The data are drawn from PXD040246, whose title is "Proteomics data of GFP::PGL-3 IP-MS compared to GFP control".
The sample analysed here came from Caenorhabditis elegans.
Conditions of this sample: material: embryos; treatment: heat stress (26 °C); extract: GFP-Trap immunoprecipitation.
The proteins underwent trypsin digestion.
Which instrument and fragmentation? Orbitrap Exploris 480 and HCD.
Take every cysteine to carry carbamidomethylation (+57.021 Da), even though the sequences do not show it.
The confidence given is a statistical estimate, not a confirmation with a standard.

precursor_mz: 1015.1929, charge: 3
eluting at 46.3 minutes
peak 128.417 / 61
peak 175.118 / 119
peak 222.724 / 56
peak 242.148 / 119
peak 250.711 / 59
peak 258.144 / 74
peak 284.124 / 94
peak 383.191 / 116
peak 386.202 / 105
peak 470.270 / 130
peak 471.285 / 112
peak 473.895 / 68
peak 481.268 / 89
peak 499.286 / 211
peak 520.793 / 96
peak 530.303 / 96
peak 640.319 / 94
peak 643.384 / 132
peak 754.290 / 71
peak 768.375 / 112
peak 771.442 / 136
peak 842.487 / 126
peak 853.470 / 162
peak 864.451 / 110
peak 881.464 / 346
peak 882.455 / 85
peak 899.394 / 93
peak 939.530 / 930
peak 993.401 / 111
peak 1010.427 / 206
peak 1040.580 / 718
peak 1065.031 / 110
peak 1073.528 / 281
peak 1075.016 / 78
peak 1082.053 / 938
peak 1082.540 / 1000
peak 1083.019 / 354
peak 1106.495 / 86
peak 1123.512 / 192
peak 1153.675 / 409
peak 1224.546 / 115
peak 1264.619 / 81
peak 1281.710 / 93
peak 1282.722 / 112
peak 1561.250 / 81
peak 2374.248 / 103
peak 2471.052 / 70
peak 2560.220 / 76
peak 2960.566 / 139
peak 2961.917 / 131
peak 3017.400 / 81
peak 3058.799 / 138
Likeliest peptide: LQSGLPDAVPGQENGGNQQITPAQLNQLR
Assignment confidence: fairly confident, 90%
Runners-up: n/a
Elemental formula: C128H211N41O45
Monoisotopic mass: 3042.5483 Da
Backbone bonds with an ion: 13 of 28
Taxon: Caenorhabditis elegans
Order taken from the database: L1-Q2, S3-G4, P6-V9, P10-Q18, N26-L28
Ions assigned:
peak 128.417 / 61 = n/a
peak 175.118 / 119 = y1
peak 222.724 / 56 = n/a
peak 242.148 / 119 = b2
peak 250.711 / 59 = n/a
peak 258.144 / 74 = internal SGL
peak 284.124 / 94 = internal PDA
peak 383.191 / 116 = internal GLPD
peak 386.202 / 105 = b4
peak 470.270 / 130 = y8(2+)
peak 471.285 / 112 = n/a
peak 473.895 / 68 = n/a
peak 481.268 / 89 = b5-H2O
peak 499.286 / 211 = b5
peak 520.793 / 96 = y9(2+)
peak 530.303 / 96 = y4
peak 640.319 / 94 = n/a
peak 643.384 / 132 = y5
peak 754.290 / 71 = n/a
peak 768.375 / 112 = n/a
peak 771.442 / 136 = y6
peak 842.487 / 126 = y7
peak 853.470 / 162 = a9
peak 864.451 / 110 = b9-NH3
peak 881.464 / 346 = b9
peak 882.455 / 85 = n/a
peak 899.394 / 93 = n/a
peak 939.530 / 930 = y8
peak 993.401 / 111 = n/a
peak 1010.427 / 206 = n/a
peak 1040.580 / 718 = y9
peak 1065.031 / 110 = n/a
peak 1073.528 / 281 = y20-NH3(2+)
peak 1075.016 / 78 = n/a
peak 1082.053 / 938 = y20(2+)
peak 1082.540 / 1000 = n/a
peak 1083.019 / 354 = n/a
peak 1106.495 / 86 = n/a
peak 1123.512 / 192 = n/a
peak 1153.675 / 409 = y10
peak 1224.546 / 115 = n/a
peak 1264.619 / 81 = y24-NH3(2+)
peak 1281.710 / 93 = y11
peak 1282.722 / 112 = y11 13C
peak 1561.250 / 81 = n/a
peak 2374.248 / 103 = n/a
peak 2471.052 / 70 = n/a
peak 2560.220 / 76 = n/a
peak 2960.566 / 139 = n/a
peak 2961.917 / 131 = n/a
peak 3017.400 / 81 = n/a
peak 3058.799 / 138 = n/a